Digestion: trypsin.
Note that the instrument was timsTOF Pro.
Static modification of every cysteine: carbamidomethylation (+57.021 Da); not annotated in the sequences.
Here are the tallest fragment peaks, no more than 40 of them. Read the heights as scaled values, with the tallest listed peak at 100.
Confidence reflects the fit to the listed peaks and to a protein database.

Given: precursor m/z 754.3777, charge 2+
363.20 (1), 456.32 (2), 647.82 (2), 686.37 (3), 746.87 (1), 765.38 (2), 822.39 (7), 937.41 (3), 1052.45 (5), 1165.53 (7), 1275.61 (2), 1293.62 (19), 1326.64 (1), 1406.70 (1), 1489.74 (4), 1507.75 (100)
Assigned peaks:
- 363.20: y3+
- 765.38: y7+
- 822.39: y8+
- 937.41: y9+
- 1052.45: y10+
- 1165.53: y11+
- 1293.62: y12+
- 1406.70: y13+
- 456.32: b4+
- 686.37: b6+
- 1275.61: y12-H2O+
- 1507.75: precursor+
Ranking:
#1 TLKLDDGTTAESTR - 99%
Chemical formula: C61H106N18O26 | Calculated monoisotopic mass: 1506.7526 Da | Precursor mass error: -7.8 ppm | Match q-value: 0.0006